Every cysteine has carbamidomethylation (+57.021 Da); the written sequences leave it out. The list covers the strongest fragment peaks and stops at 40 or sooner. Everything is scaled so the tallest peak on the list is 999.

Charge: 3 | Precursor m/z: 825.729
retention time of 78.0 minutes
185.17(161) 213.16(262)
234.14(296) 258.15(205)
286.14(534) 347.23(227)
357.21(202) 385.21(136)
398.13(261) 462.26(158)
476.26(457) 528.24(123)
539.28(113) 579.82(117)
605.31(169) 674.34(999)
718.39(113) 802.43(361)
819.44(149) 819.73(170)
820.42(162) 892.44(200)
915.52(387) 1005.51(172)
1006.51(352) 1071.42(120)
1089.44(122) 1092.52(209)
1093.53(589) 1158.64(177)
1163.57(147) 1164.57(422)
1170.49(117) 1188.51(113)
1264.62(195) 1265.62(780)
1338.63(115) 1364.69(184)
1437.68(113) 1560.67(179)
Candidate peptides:
1. EGNDLYHEMVESGVIKPDDLSK (fairly confident, 90%)
Intensity explained: 50%
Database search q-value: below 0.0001
Residues whose order the peaks leave open: E1-Y6, H7-M9, S12-V14, P17-D18, S21-K22
Fragment annotation: 674.34 is y6, 1164.57 is y21-H2O++, 915.52 is y8, 802.43 is y7, 234.14 is y2, 213.16 is internal VI, 398.13 is b4-H2O, 347.23 is y3, 357.21 is internal SGVI, 892.44 is y16++, 1560.67 is b14, 1158.64 is y11, 819.73 is precursor-H2O+++, 185.17 is internal VI-CO, 462.26 is y4, 1089.44 is b9, 1071.42 is b9-H2O, 1170.49 is b10-H2O, 579.82 is y11++, 1188.51 is b10

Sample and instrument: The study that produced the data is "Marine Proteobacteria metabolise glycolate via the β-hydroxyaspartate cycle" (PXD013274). The sample comes from Paracoccus denitrificans PD1222. The sample: strain: PD1222; material: cells; time: mid-exponential phase; extract: SDS lysate, tryptic peptides (SP3). The proteins were cleaved with trypsin. MS instrument: Q Exactive.